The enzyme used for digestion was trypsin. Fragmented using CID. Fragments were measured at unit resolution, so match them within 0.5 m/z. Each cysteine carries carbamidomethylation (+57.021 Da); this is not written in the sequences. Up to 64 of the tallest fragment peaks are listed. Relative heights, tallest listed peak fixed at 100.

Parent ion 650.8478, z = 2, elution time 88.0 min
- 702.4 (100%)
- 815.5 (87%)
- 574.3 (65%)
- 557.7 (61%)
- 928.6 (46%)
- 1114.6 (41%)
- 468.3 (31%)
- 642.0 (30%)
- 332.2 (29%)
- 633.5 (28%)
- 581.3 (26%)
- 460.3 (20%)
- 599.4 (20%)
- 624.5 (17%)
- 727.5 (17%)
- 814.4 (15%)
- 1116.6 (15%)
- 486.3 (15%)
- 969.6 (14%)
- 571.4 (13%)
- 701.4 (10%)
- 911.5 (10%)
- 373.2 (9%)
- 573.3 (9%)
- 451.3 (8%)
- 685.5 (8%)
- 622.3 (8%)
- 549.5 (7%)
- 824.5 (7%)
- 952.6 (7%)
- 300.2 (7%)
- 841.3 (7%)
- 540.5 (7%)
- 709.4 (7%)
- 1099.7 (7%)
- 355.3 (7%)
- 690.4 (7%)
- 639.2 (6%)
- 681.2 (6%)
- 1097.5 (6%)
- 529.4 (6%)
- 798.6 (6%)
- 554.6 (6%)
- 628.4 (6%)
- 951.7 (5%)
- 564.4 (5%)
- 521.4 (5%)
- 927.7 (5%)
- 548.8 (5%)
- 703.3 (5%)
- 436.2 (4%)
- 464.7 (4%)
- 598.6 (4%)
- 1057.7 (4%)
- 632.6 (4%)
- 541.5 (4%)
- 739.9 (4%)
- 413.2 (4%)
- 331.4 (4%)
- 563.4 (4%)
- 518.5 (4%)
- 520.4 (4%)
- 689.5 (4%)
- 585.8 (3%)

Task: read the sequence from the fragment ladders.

Precursor at m/z 650.8478 and 2+, hence neutral mass 1299.681 Da.

y series | from C-terminus | start H2O + H+ (19.018):
y ion 332.2: +313.2 = a gap (residues unknown)
y ion 460.3: +128.1 = K/Q
y ion 574.3: +114.0 = N
y ion 702.4: +128.1 = K/Q
y ion 815.5: +113.1 = L/I
y ion 928.6: +113.1 = L/I
y ion 1057.7: +129.1 = E
y ion 1114.6: +56.9 = G
Whole peptide (MH+) minus the last y ion: 186.1 = a gap that may be W, or A + D, or E + G, or S + V (this step gives no order)

Starting from a proton (1.007), the b series reads from the N-terminus:
b ion 373.2: +372.2 = a mass that would fit W + W
b ion 486.3: +113.1 = L/I
b ion 599.4: +113.1 = L/I
b ion 727.5: +128.1 = K/Q
b ion 841.3: +113.8 = N
b ion 969.6: +128.3 = K/Q
b ion 1116.6: +147.0 = F
MH+ less water exceeds the last b ion by 166.1, corresponding to a gap (residues unknown)

Partial sequence: (186.1 Da)GELL(K/Q)N(K/Q)F(166.1 Da). L stands for leucine or isoleucine, which have the same mass.

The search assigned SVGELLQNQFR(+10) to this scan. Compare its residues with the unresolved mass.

The gap of 186.1 is SV, calculated 186.100.
The gap of 166.1 is R(+10), calculated 166.109.
The peptide's calculated mass is 1299.681 Da.

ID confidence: high
Annotation:
y2: 332.2
b4-H2O: 355.3
b4: 373.2
y3: 460.3
b5-H2O: 468.3
b5: 486.3
y8 2+: 529.4
y9 2+: 557.7
a6: 571.4
y4: 574.3
b6-H2O: 581.3
b6: 599.4
p-H2O 2+: 642.0
y5-NH3: 685.5
y5: 702.4
y5 M+1: 703.3
b7-H2O: 709.4
b7: 727.5
y6-NH3: 798.6
y6: 815.5
b8-NH3: 824.5
b8: 841.3
y7-NH3: 911.5
y7: 928.6
b9: 969.6
y8: 1057.7
y9: 1114.6
b10: 1116.6